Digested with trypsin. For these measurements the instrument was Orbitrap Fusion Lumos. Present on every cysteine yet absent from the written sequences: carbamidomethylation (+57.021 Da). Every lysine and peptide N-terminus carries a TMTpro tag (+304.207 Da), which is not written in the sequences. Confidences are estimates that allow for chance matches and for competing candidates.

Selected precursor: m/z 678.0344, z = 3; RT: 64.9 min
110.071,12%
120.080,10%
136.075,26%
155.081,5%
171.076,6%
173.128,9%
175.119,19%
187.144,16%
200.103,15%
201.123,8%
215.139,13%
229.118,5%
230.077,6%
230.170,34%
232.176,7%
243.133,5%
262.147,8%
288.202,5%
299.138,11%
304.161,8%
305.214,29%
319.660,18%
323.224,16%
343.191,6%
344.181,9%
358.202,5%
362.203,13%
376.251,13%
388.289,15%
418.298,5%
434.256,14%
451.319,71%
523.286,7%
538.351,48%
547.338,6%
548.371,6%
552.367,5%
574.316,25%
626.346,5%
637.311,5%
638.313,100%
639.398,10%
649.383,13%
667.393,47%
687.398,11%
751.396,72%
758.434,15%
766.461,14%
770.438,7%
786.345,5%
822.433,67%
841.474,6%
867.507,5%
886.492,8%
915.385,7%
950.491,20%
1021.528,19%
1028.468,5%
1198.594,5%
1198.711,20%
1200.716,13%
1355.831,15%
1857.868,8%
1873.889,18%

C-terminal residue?
Lysine, i.e. K.

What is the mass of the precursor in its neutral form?
The expression (m/z − 1.00728) × 3 evaluates to 2031.081 Da.

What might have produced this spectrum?
AM[+15.9949]DLAQAGSTVESK (0.99)

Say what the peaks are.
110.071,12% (unassigned)
120.080,10% (unassigned)
136.075,26% (unassigned)
155.081,5% (unassigned)
171.076,6% (unassigned)
173.128,9% (int. TV-CO)
175.119,19% (unassigned)
187.144,16% (unassigned)
200.103,15% (int. AQ)
201.123,8% (int. TV)
215.139,13% (unassigned)
229.118,5% (int. DL)
230.077,6% (unassigned)
230.170,34% (unassigned)
232.176,7% (unassigned)
243.133,5% (unassigned)
262.147,8% (unassigned)
288.202,5% (unassigned)
299.138,11% (unassigned)
304.161,8% (unassigned)
305.214,29% (tag ion)
319.660,18% (unassigned)
323.224,16% (unassigned)
343.191,6% (unassigned)
344.181,9% (unassigned)
358.202,5% (unassigned)
362.203,13% (unassigned)
376.251,13% (b1)
388.289,15% (unassigned)
418.298,5% (unassigned)
434.256,14% (y5(2+))
451.319,71% (y1)
523.286,7% (b2)
538.351,48% (y2)
547.338,6% (unassigned)
548.371,6% (unassigned)
552.367,5% (unassigned)
574.316,25% (b3-CH4SO)
626.346,5% (unassigned)
637.311,5% (unassigned)
638.313,100% (b3)
639.398,10% (unassigned)
649.383,13% (y3-H2O)
667.393,47% (y3)
687.398,11% (b4-CH4SO)
751.396,72% (b4)
758.434,15% (b5-CH4SO)
766.461,14% (y4)
770.438,7% (unassigned)
786.345,5% (unassigned)
822.433,67% (b5)
841.474,6% (unassigned)
867.507,5% (y5)
886.492,8% (b6-CH4SO)
915.385,7% (unassigned)
950.491,20% (b6)
1021.528,19% (b7)
1028.468,5% (unassigned)
1198.594,5% (unassigned)
1198.711,20% (unassigned)
1200.716,13% (unassigned)
1355.831,15% (unassigned)
1857.868,8% (unassigned)
1873.889,18% (unassigned)

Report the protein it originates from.
RRP12-like protein (Rrp12, Q6P5B0), residues 601 to 614.

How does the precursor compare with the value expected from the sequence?
The error is +0.5 ppm, given a calculated m/z of 678.0341.